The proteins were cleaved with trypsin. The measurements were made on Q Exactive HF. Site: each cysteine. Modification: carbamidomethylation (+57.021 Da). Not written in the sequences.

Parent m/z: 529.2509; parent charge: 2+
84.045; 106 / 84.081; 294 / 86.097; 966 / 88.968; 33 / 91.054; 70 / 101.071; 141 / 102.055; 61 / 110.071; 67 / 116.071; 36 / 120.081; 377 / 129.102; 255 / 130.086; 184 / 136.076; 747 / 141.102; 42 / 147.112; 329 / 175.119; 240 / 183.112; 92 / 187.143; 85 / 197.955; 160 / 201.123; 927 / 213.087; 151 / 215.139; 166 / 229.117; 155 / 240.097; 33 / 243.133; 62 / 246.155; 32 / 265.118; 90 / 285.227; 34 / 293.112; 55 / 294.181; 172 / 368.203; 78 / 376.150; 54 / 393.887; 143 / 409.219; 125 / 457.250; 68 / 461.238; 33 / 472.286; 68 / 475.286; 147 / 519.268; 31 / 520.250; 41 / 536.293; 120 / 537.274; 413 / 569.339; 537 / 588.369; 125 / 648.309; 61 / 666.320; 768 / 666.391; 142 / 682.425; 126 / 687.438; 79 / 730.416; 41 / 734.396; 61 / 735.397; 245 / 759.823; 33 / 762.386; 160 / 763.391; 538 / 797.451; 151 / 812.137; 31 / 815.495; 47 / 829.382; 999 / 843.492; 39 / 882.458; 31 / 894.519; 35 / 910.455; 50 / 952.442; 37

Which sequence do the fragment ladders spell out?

For the precursor at m/z 529.2509 in charge state 2+, the neutral mass is 1056.487 Da.

y series read C-terminus first; origin at water plus a proton (19.018):
y1 175.119: +156.101 = R
y2 246.155: +71.036 = A
y3 409.219: +163.064 = Y
y4 537.274: +128.055 = Q
y5 666.320: +129.046 = E
y6 829.382: +163.062 = Y
From the final y ion to the full peptide (MH+): 228.11 = maybe D + L/I, or E + V, or M + P; order not shown

Sequence with mass gaps: [228.11]YEQYAR.

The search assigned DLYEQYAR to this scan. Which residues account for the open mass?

DL accounts for the 228.11 gap (calc. 228.111).
The peptide's calculated mass is 1056.488 Da.

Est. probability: 0.99
Labelled peaks:
* 829.38 = y6
* 86.10 = imm. L/I
* 201.12 = a2
* 666.32 = y5
* 136.08 = imm. Y
* 537.27 = y4
* 175.12 = y1
* 229.12 = b2
* 101.07 = imm. Q
* 409.22 = y3
* 84.05 = imm. E-H2O
* 265.12 = internal YE-CO
* 102.06 = imm. E
* 648.31 = y5-H2O
* 293.11 = internal YE
* 520.25 = prec-H2O++
* 246.16 = y2
* 519.27 = y4-H2O
Looks chimeric with: LEQVISGALK (2+, m/z 529.31): y1 147.11, b2 243.13, y5 475.29, y6 588.37, y7 687.44, y8 815.50